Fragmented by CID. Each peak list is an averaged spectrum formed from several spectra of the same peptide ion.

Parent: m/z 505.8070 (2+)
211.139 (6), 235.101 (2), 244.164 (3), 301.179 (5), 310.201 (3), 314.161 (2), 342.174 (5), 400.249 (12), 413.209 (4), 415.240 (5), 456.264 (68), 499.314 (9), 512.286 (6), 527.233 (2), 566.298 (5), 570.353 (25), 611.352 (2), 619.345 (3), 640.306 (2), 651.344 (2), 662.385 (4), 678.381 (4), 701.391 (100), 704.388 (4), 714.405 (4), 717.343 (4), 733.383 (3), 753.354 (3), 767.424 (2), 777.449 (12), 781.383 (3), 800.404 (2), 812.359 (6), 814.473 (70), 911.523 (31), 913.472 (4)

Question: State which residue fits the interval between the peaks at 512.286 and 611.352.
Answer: A difference of 99.066 is observed; it matches valine (V), residue mass 99.068.

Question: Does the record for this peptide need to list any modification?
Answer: The answer is no.

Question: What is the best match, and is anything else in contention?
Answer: VPLMAVVGPK [secure]

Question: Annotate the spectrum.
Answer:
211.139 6 internal PL
235.101 2 unassigned
244.164 3 y_2
301.179 5 y_3
310.201 3 b_3
314.161 2 unassigned
342.174 5 internal PLM
400.249 12 y_4
413.209 4 internal PLMA
415.240 5 unassigned
456.264 68 y_9++
499.314 9 y_5
512.286 6 b_5
527.233 2 unassigned
566.298 5 unassigned
570.353 25 y_6
611.352 2 b_6
619.345 3 unassigned
640.306 2 unassigned
651.344 2 unassigned
662.385 4 unassigned
678.381 4 unassigned
701.391 100 y_7
704.388 4 unassigned
714.405 4 unassigned
717.343 4 unassigned
733.383 3 unassigned
753.354 3 unassigned
767.424 2 b_8
777.449 12 unassigned
781.383 3 unassigned
800.404 2 unassigned
812.359 6 unassigned
814.473 70 y_8
911.523 31 y_9
913.472 4 unassigned